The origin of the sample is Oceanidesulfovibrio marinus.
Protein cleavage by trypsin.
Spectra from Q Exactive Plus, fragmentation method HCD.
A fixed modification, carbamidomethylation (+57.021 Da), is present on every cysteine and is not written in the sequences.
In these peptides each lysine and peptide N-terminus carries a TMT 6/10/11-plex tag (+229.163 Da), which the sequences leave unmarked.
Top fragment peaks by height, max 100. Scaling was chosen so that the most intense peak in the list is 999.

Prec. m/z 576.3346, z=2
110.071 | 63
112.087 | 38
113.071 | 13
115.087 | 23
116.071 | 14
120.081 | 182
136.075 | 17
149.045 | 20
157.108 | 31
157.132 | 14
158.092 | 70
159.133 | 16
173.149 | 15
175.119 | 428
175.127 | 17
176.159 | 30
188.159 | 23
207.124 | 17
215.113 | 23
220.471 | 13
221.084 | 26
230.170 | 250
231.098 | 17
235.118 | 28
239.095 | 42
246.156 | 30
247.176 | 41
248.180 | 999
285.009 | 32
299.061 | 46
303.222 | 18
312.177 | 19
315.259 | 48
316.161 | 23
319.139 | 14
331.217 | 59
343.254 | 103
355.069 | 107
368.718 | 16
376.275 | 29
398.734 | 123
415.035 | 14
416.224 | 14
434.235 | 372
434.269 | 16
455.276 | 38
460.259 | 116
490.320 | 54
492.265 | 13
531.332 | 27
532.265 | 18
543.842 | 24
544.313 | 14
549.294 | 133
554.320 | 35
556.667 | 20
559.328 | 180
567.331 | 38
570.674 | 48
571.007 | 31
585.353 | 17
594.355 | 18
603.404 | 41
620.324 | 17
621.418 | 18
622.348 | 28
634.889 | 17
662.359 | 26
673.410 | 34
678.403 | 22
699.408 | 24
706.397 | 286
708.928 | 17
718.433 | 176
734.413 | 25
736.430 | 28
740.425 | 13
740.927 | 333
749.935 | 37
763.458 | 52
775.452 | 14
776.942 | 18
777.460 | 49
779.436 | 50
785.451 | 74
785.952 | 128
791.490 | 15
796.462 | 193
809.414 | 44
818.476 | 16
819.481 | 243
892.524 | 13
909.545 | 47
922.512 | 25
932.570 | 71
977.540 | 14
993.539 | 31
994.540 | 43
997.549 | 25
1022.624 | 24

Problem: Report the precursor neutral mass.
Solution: Applying (m/z − 1.00728) × 2 yields 1150.655 Da.

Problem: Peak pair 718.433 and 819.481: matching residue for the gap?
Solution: A residue mass of 101.048, that of threonine (T), matches the observed gap of 101.048.

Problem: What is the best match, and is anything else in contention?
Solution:
1. IFIN(deam)TTGR	0.99

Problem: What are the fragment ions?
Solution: 112.087 (imm. R-NH3), 120.081 (imm. F), 157.108 (y1-H2O), 158.092 (y1-NH3), 175.119 (y1), 215.113 (y2-NH3), 230.170 (cleaved tag), 315.259 (a1), 316.161 (y3-NH3), 343.254 (b1), 416.224 (y4-H2O), 434.235 (y4), 490.320 (b2), 567.331 (parent-H2O 2+), 603.404 (b3), 718.433 (b4), 791.490 (a5), 809.414 (y7), 819.481 (b5), 977.540 (b7)

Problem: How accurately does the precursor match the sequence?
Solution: The calculated m/z equals 576.3347; accordingly, the error equals -0.2 ppm.

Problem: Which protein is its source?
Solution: S-adenosylmethionine synthase (metK, A0A6P1ZJX8), residues 227 to 234.

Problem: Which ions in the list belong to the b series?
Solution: b1, b2, b3, b4, b5 and b7.

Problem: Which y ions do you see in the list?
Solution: y1, y4 and y7.